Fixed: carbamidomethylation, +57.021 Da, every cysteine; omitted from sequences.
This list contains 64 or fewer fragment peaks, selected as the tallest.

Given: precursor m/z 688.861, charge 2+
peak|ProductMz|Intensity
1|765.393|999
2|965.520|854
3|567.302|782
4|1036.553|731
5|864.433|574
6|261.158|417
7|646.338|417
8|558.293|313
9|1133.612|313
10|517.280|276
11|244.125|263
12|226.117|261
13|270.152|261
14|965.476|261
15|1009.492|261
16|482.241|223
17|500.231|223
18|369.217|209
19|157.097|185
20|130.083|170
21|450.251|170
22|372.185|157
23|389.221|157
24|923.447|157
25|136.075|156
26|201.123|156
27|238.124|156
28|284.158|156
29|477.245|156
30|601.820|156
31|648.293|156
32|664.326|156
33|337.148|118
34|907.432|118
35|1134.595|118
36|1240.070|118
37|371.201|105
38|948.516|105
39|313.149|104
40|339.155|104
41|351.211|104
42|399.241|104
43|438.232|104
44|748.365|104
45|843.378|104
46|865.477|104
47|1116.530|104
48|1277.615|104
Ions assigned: 261.158 = y2 | 389.221 = y3 | 517.280 = y4 | 765.393 = y6 | 965.520 = y8 | 1036.553 = y9 | 1133.612 = y10 | 567.302 = y10^2+ | 157.097 = b2 | 244.125 = b3 | 372.185 = y3-NH3 | 748.365 = y6-NH3 | 558.293 = y10-H2O^2+ | 601.820 = y11-H2O^2+ | 226.117 = b3-H2O | 369.217 = internal-PATV
Suggested sequence: VGSPATVTFQQNK (99%)
Elemental formula: C60H97N17O20; Matched intensity: 53%; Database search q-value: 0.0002; Taxon: Homo sapiens; Neutral mass: 1375.707 Da

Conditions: The sample was sourced from Homo sapiens. Experimental condition: material: induced pluripotent stem cells; strain: 32R1-P32. The digestion used trypsin. What were the spectra measured on? TripleTOF 5600.